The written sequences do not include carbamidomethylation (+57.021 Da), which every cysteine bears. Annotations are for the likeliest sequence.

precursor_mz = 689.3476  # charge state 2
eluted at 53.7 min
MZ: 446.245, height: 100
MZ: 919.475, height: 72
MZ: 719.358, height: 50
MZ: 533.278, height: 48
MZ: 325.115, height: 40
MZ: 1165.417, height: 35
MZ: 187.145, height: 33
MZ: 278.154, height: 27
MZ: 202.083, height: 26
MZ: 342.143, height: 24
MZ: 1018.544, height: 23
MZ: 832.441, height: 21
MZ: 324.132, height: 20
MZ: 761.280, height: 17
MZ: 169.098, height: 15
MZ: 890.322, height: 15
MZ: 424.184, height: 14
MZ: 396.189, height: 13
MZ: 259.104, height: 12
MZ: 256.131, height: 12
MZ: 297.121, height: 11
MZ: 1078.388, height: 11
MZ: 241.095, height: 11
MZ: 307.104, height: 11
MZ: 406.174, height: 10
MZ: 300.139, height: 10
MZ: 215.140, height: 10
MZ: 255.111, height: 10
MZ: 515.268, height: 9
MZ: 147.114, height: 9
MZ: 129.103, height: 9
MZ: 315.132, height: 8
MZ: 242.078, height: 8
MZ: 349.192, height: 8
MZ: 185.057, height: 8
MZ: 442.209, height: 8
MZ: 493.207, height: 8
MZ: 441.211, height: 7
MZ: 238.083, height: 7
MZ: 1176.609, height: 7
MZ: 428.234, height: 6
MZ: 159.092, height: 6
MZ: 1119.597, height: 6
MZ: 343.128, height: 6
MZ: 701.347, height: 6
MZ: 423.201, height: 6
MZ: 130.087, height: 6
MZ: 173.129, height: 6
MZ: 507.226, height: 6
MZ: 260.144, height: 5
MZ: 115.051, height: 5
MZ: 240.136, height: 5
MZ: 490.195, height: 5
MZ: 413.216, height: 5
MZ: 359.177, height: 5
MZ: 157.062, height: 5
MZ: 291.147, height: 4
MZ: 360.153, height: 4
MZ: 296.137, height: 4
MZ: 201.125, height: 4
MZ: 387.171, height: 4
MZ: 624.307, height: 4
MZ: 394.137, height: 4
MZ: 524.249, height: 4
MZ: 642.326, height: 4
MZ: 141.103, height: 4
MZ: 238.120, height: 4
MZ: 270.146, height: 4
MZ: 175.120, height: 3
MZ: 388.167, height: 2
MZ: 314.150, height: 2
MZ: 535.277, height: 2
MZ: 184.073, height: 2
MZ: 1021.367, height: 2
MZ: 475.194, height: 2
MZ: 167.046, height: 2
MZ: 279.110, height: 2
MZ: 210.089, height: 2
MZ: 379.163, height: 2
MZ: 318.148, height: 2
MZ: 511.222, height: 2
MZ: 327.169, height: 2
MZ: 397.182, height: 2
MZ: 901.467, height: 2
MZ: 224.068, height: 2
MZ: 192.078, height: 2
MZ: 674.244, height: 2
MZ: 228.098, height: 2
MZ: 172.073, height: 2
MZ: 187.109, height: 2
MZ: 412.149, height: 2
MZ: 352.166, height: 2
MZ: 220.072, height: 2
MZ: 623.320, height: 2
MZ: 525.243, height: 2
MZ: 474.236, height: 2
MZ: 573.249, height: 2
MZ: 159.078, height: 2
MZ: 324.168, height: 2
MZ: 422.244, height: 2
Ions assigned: {"y1": 147.114, "y2": 278.154, "y3": 349.192, "y4": 446.245, "y5": 533.278, "y6": 719.358, "y7": 832.441, "y8": 919.475, "y9": 1018.544, "y10": 1119.597, "y11": 1176.609, "b2": 202.083, "b3": 259.104, "b4": 360.153, "y1-H2O": 129.103, "y1-NH3": 130.087, "y2-H2O": 260.144, "y4-H2O": 428.234, "y5-H2O": 515.268, "y6-H2O": 701.347, "y8-H2O": 901.467, "b2-H2O": 184.073, "b2-NH3": 185.057, "b3-H2O": 241.095, "b3-NH3": 242.078, "b4-H2O": 342.143, "b4-NH3": 343.128, "b5-H2O": 441.211, "int. PA-CO": 141.103, "int. GT": 159.078, "int. PA": 169.098, "int. NG": 172.073, "int. TV-CO": 173.129, "int. VS": 187.109, "int. TV": 201.125, "int. SPA-H2O": 238.120, "int. SPA": 256.131, "int. PAM": 300.139, "int. SPAM": 387.171, "int. WSPA": 442.209, "int. SLWS": 474.236, "W immonium": 159.092}
Best hit: SNGTVSLWSPAMK [99%]
Calculated mass: 1376.6758 Da
Error: +3.5 ppm
Explained intensity: 60%
Backbone bonds with an ion: 11 of 12
Species: Homo sapiens

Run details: This one is from Homo sapiens. Fragmentation by HCD.